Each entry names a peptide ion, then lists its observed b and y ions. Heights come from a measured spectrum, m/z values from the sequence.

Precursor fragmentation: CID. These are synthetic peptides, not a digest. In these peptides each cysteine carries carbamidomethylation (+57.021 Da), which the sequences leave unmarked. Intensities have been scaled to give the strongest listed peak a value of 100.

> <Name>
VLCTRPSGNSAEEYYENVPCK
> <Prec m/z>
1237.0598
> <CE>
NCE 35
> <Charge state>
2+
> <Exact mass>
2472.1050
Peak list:
#1 404.196 = 100 [y3]
#2 1401.643 = 60 [b13]
#3 1564.706 = 50 [b14]
#4 1856.812 = 44 [b16]
#5 1072.520 = 42 [b10]
#6 1272.600 = 39 [b12]
#7 1727.769 = 30 [b15]
#8 1970.855 = 30 [b17]
#9 1201.519 = 26 [y9]
#10 630.339 = 25 [b5]
#11 909.413 = 24 [y7]
#12 985.488 = 22 [b9]
#13 1035.465 = 21 [b18^2]
#14 617.308 = 18 [y5]
#15 1843.780 = 17 [y16]
#16 746.350 = 16 [y6]
#17 1143.557 = 13 [b11]
#18 1488.631 = 9 [y12]
#19 503.265 = 8 [y4]
#20 1050.968 = 8 [y18^2]
#21 814.424 = 7 [b7]
#22 928.910 = 7 [b16^2]
#23 1130.984 = 7 [y19^2]
#24 1330.562 = 7 [y10]
#25 864.388 = 6 [b15^2]
#26 1187.526 = 6 [y20^2]
#27 871.445 = 5 [b8]
#28 1164.007 = 5 [b20^2]
#29 1000.444 = 4 [y17^2]
#30 474.238 = 3 [b4]
#31 1083.992 = 3 [b19^2]
#32 1602.674 = 3 [y13]
#33 572.282 = 2 [b11^2]
#34 782.857 = 2 [b14^2]
#35 801.841 = 2 [y13^2]
#36 1659.696 = 2 [y14]
//

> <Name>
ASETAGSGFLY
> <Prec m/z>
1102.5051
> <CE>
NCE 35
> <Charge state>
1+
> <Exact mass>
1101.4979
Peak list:
#1 921.431 = 100 [b10]
#2 808.347 = 44 [b9]
#3 643.309 = 39 [y6]
#4 586.287 = 18 [y5]
#5 714.346 = 14 [y7]
#6 815.393 = 14 [y8]
#7 604.257 = 11 [b7]
#8 661.279 = 5 [b8]
#9 944.436 = 5 [y9]
#10 499.255 = 4 [y4]
#11 442.234 = 2 [y3]
#12 460.204 = 2 [b5]
#13 517.225 = 2 [b6]
//

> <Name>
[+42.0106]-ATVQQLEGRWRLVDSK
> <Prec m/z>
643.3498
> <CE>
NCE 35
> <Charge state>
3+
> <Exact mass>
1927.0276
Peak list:
#1 847.952 = 100 [b14^2]
#2 234.145 = 8 [y2]
#3 807.939 = 6 [y13^2]
#4 606.312 = 3 [b10^2]
#5 743.910 = 2 [y12^2]
#6 790.439 = 2 [b13^2]
#7 857.473 = 2 [y14^2]
#8 891.468 = 2 [b15^2]
#9 907.997 = 2 [y15^2]
#10 679.881 = 1 [y11^2]
//

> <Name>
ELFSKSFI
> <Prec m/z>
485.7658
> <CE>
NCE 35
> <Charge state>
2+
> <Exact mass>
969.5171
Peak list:
#1 477.234 = 100 [b4]
#2 364.703 = 67 [y6^2]
#3 581.329 = 54 [y5]
#4 728.398 = 52 [y6]
#5 420.219 = 46 [b7^2]
#6 494.297 = 27 [y4]
#7 839.430 = 21 [b7]
#8 243.134 = 19 [b2]
#9 279.170 = 15 [y2]
#10 366.202 = 15 [y3]
#11 291.168 = 8 [y5^2]
#12 390.202 = 8 [b3]
#13 421.245 = 6 [y7^2]
#14 841.482 = 2 [y7]
//

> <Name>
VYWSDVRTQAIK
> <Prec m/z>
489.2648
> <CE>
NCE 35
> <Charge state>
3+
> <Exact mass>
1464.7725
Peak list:
#1 602.328 = 100 [y10^2]
#2 408.259 = 15 [y7^2]
#3 683.859 = 12 [y11^2]
#4 263.139 = 8 [b2]
#5 509.288 = 4 [y9^2]
#6 651.277 = 4 [b5]
//

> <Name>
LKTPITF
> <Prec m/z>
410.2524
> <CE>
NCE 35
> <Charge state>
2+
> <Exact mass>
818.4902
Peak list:
#1 578.318 = 100 [y5]
#2 267.134 = 54 [y2]
#3 242.186 = 50 [b2]
#4 166.086 = 46 [y1]
#5 654.419 = 40 [b6]
#6 553.371 = 28 [b5]
#7 477.271 = 14 [y4]
#8 706.413 = 12 [y6]
#9 343.234 = 10 [b3]
#10 327.713 = 6 [b6^2]
#11 277.189 = 4 [b5^2]
#12 380.218 = 4 [y3]
#13 440.287 = 3 [b4]
#14 220.647 = 2 [b4^2]
#15 353.710 = 2 [y6^2]
//

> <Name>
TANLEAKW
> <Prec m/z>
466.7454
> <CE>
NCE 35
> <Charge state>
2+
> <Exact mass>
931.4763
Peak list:
#1 728.394 = 100 [b7]
#2 205.097 = 78 [y1]
#3 380.703 = 78 [y6^2]
#4 760.399 = 78 [y6]
#5 333.192 = 56 [y2]
#6 173.092 = 44 [b2]
#7 416.222 = 33 [y7^2]
#8 600.299 = 22 [b6]
#9 364.701 = 11 [b7^2]
#10 533.272 = 11 [y4]
//

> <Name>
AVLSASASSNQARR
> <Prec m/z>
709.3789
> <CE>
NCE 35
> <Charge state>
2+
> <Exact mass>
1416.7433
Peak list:
#1 1243.639 = 100 [b13]
#2 624.326 = 58 [y12^2]
#3 567.784 = 42 [y11^2]
#4 488.750 = 17 [y9^2]
#5 524.268 = 17 [y10^2]
#6 284.197 = 12 [b3]
#7 371.229 = 12 [b4]
#8 445.234 = 12 [y8^2]
#9 644.359 = 12 [y5]
#10 687.367 = 12 [b8]
#11 818.423 = 12 [y7]
#12 889.460 = 12 [y8]
#13 976.492 = 12 [y9]
#14 529.298 = 8 [b6]
#15 673.860 = 8 [y13^2]
#16 731.391 = 8 [y6]
#17 1134.561 = 8 [y11]
#18 331.220 = 4 [y2]
#19 442.266 = 4 [b5]
#20 530.316 = 4 [y4]
#21 600.335 = 4 [b7]
#22 1047.529 = 4 [y10]
#23 1247.645 = 4 [y12]
//

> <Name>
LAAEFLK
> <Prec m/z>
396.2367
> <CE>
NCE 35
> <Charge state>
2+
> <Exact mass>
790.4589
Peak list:
#1 607.345 = 100 [y5]
#2 185.128 = 32 [b2]
#3 678.382 = 21 [y6]
#4 536.308 = 5 [y4]
#5 147.113 = 2 [y1]
#6 256.166 = 2 [b3]
#7 407.265 = 2 [y3]
#8 645.361 = 2 [b6]
#9 304.176 = 1 [y5^2]
#10 385.208 = 1 [b4]
//

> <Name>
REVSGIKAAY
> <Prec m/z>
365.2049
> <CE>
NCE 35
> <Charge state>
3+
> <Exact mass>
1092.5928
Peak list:
#1 456.767 = 100 [b9^2]
#2 182.081 = 27 [y1]
#3 452.250 = 24 [y4]
#4 355.198 = 22 [y7^2]
#5 385.219 = 18 [b3]
#6 311.682 = 17 [y6^2]
#7 472.251 = 14 [b4]
#8 529.273 = 14 [b5]
#9 622.356 = 14 [y6]
#10 236.629 = 11 [b4^2]
#11 321.682 = 9 [b6^2]
#12 469.253 = 8 [y9^2]
#13 283.171 = 6 [y5^2]
#14 565.334 = 5 [y5]
#15 642.357 = 5 [b6]
#16 421.248 = 4 [b8^2]
#17 253.118 = 2 [y2]
#18 286.151 = 2 [b2]
#19 143.579 = 1 [b2^2]
#20 324.155 = 1 [y3]
//

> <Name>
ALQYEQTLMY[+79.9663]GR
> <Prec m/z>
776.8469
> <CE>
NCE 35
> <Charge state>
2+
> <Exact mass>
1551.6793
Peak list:
#1 606.211 = 100 [y4]
#2 475.170 = 74 [y3]
#3 1240.507 = 66 [y9]
#4 719.295 = 61 [y5]
#5 820.342 = 61 [y6]
#6 684.786 = 51 [y10^2]
#7 1078.524 = 41 [b9]
#8 947.483 = 33 [b8]
#9 1077.443 = 33 [y8]
#10 605.293 = 31 [b5]
#11 733.352 = 31 [b6]
#12 1321.553 = 27 [b10]
#13 834.399 = 25 [b7]
#14 476.250 = 23 [b4]
#15 948.401 = 20 [y7]
#16 313.187 = 17 [b3]
#17 741.328 = 11 [y11^2]
#18 232.140 = 8 [y2]
#19 620.757 = 4 [y9^2]
#20 1378.575 = 4 [b11]
#21 474.704 = 2 [y7^2]
#22 410.675 = 1 [y6^2]
//

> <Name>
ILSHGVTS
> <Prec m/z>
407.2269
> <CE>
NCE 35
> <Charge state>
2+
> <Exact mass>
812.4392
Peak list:
#1 607.356 = 100 [b6]
#2 587.278 = 84 [y6]
#3 314.207 = 83 [b3]
#4 708.404 = 77 [b7]
#5 354.706 = 52 [b7^2]
#6 207.098 = 49 [y2]
#7 227.175 = 31 [b2]
#8 700.362 = 14 [y7]
#9 350.685 = 6 [y7^2]
#10 363.187 = 5 [y4]
#11 451.266 = 5 [b4]
#12 500.246 = 4 [y5]
#13 254.648 = 2 [b5^2]
#14 304.182 = 2 [b6^2]
#15 226.137 = 1 [b4^2]
//